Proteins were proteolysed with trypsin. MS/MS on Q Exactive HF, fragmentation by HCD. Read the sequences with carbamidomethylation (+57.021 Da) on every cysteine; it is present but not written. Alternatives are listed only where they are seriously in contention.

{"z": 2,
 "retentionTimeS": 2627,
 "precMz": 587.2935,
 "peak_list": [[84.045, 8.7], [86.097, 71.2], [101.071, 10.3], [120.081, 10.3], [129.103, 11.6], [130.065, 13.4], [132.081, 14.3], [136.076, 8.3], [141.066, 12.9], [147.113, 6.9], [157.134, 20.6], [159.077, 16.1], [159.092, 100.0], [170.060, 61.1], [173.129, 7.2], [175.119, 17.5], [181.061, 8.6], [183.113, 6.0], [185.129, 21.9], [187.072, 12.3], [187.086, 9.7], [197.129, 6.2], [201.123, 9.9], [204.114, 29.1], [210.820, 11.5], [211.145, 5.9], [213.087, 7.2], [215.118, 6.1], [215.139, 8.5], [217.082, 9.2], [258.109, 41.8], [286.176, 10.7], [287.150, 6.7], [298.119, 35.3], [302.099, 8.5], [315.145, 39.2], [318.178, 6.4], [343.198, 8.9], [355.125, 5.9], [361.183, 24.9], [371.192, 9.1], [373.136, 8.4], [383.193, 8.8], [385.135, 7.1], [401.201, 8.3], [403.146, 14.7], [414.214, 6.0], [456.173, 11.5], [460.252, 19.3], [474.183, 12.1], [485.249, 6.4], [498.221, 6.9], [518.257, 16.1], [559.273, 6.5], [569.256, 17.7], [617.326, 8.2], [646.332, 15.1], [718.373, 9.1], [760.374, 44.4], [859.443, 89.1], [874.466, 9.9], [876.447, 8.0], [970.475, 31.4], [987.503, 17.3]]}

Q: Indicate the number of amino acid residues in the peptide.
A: Residue count: 9.

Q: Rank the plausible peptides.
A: WQVNWVGER (very strong)

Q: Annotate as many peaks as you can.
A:
175.119,y1
361.183,y3
460.252,y4
646.332,y5
760.374,y6
859.443,y7
987.503,y8
315.145,b2
414.214,b3
970.475,y8-17
485.249,y8-18(2+)
298.119,b2-17
287.150,a2
159.077,internal GE-28
187.072,internal GE
84.045,immonium E-18
101.071,immonium Q
159.092,immonium W

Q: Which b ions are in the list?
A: b2 and b3.